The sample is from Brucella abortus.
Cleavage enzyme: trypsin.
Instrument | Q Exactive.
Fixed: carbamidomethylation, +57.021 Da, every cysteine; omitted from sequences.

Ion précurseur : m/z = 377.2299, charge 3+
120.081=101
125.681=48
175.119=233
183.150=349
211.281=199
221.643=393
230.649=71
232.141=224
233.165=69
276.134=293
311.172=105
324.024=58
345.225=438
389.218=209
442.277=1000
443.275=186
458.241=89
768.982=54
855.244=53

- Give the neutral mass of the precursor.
  1128.668 Da, the result of (m/z minus 1.00728) times 3.

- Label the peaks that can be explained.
  175.12: y1 +R, 232.14: y2 +G, 345.23: y3 +I, 442.28: y4 +P, 221.64: y4++, 389.22: b3 +IFQ, 233.17: a2, 276.13: int FQ, 120.08: imm F

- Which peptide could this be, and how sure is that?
  IFQVTVPIGR (0.99)

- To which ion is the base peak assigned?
  The peak at m/z 442.277 belongs to y4, i.e. the last 4 residues (PIGR), charge 1+.

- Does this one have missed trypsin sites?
  None present.

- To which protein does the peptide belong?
  Invasion associated locus B family protein (BruAb2_0649, Q577X4), residues 79 to 88.

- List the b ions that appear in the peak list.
  b3.